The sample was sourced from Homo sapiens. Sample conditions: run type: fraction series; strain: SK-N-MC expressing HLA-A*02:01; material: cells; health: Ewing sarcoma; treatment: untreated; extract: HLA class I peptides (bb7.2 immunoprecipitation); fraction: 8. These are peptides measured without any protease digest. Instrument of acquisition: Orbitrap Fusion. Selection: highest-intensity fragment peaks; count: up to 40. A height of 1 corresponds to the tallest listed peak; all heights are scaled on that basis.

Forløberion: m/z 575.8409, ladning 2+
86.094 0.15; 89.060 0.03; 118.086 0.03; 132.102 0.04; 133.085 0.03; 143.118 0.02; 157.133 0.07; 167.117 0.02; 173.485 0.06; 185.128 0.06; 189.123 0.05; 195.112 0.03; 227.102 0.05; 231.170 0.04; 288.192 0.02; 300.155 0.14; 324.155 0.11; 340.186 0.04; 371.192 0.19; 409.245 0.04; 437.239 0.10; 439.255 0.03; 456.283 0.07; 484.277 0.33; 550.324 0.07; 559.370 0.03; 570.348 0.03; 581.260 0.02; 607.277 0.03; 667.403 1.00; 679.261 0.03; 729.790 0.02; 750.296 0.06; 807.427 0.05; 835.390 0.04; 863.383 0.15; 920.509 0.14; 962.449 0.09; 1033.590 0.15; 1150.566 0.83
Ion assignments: 118.086 is y1, 231.170 is y2, 570.348 is y5, 667.403 is y6, 185.128 is b2, 300.155 is b3, 371.192 is b4, 484.277 is b5, 807.427 is b8, 920.509 is b9, 1033.590 is b10, 167.117 is b2-H2O, 157.133 is a2, 456.283 is a5, 195.112 is int PP, 227.102 is int PE, 324.155 is int PPE, 340.186 is int PEL, 437.239 is int LPPE, 550.324 is int PPELL, 86.094 is L/I immonium
Peptide candidates:
1) ALDALPPELLV (99%)
Modified residues: none; Molecular formula: C54H91N11O16; Explained intensity: 64%; Bonds covered: 8 of 10; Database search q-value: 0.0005; From protein: F-box only protein 17 (FBXO17, Q96EF6); Location: 17-27; Species: Homo sapiens; Order not shown by the fragments: A1-L2, P7-E8